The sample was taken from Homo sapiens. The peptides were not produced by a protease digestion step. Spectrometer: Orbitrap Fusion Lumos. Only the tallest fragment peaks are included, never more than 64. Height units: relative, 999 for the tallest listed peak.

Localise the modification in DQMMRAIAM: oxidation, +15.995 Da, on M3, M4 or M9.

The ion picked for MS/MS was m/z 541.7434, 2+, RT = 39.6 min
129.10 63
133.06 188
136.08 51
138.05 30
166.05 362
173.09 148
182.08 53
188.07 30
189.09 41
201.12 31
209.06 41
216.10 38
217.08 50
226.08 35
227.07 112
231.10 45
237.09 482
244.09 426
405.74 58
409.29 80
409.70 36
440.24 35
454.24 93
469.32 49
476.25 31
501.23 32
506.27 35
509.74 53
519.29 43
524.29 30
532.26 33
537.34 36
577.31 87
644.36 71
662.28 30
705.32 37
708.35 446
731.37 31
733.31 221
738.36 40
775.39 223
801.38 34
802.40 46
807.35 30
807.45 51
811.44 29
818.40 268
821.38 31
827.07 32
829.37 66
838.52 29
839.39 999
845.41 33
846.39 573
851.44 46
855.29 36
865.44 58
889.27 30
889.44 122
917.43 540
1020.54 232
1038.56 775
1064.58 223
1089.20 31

The fragment evidence, y2 at 237.09, b7 at 846.39 and b8 at 917.43, agrees with M9 but not with M4. Modification at M9 explains y2 at 237.09, b7 at 846.39 and b8 at 917.43; modification at M3 does not. The site is M9, and the peptide is written DQMMRAIAM(ox).

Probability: 99%
Fragment assignments: 839.39 = y7, 846.39 = b7, 917.43 = b8, 237.09 = y2, 708.35 = y6, 244.09 = b2, 166.05 = y1, 818.40 = a7, 775.39 = y7-CH4SO, 733.31 = b6, 173.09 = y2-CH4SO, 889.44 = a8, 227.07 = b2-NH3, 577.31 = y5, 644.36 = y6-CH4SO, 829.37 = b7-NH3, 509.74 = precursor-CH4SO(2+), 216.10 = a2, 226.08 = b2-H2O, 662.28 = b5